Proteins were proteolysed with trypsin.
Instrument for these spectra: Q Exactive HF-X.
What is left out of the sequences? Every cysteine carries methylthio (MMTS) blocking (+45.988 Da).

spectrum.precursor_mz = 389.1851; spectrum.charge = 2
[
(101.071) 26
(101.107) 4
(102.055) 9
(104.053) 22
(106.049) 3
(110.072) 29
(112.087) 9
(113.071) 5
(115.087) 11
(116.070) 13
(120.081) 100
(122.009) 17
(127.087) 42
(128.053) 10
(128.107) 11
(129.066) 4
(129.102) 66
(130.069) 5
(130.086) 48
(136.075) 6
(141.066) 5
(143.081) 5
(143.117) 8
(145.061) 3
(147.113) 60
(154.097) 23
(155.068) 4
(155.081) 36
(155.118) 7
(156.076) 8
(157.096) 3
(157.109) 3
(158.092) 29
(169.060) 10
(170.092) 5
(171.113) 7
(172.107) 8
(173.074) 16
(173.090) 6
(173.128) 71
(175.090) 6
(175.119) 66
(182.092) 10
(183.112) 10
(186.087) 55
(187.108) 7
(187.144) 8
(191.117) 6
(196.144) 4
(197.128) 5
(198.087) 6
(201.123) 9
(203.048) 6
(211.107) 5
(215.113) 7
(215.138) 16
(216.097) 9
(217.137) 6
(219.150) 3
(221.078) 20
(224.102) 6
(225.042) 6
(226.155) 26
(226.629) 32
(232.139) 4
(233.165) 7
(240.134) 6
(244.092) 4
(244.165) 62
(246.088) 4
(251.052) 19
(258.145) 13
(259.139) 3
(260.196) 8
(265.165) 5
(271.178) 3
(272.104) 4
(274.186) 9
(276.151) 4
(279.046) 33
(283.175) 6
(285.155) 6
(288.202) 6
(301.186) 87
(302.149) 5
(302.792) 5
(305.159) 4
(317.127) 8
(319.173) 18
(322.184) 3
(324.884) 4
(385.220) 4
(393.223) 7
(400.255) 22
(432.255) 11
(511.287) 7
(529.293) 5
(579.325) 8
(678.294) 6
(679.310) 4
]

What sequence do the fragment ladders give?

The 2+ precursor at m/z 389.1851 corresponds to a neutral mass of 776.356 Da.

We read the y series from the C-terminus, starting from water plus a proton (19.018):
y1 147.113: +128.095 = K
y2 244.165: +97.052 = P
y3 301.186: +57.021 = G
y4 400.255: +99.069 = V
y5 529.293: +129.038 = E
y6 678.294: +149.001 = C(+45.99)
Between the last y ion and the whole peptide (MH+): 99.07 = V

Peptide matched to the spectrum: VCEVGPK, computed mass 776.356 Da.

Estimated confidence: 0.99
Annotation: 301.186 -> y3, 129.102 -> y1-H2O, 244.165 -> y2, 147.113 -> y1, 130.086 -> y1-NH3, 226.155 -> y2-H2O, 400.255 -> y4, 221.078 -> a2, 102.055 -> imm E, 511.287 -> y5-H2O, 678.294 -> y6, 283.175 -> y3-H2O, 529.293 -> y5, 101.107 -> imm K